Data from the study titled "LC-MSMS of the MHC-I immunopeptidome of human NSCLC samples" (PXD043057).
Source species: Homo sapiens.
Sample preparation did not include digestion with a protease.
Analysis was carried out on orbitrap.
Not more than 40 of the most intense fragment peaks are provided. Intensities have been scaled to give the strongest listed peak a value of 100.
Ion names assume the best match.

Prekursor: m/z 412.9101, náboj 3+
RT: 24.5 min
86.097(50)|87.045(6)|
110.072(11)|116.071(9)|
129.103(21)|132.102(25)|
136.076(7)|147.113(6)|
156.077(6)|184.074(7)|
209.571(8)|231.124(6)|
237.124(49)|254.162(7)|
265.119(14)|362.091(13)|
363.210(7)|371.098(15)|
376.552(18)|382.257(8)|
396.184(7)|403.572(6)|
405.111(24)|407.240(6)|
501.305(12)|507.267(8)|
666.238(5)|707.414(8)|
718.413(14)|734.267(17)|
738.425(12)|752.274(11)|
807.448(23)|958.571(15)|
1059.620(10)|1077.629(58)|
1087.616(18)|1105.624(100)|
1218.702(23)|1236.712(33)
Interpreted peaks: 132.102 y1 +L, 718.413 y6, 254.162 b2 +RP, 382.257 b3 +K, 1105.624 b9, 501.305 b4-H2O, 958.571 b8-H2O, 1087.616 b9-H2O, 1077.629 a9, 407.240 p-NH3+++, 1236.712 p, 86.097 immonium L/I, 110.072 immonium H
Best hit: RPKHTRISEL (0.90)
Modified residues: none
Calculated mass: 1235.7099 Da
Mass error: -1.1 ppm
Share of listed intensity explained: 51%
Cleavages seen: 4 of 9
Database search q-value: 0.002
From protein: Insulin-like growth factor-binding protein 5 (IGFBP5, P24593)
Taxon: Homo sapiens
Neutral mass: 1235.708 Da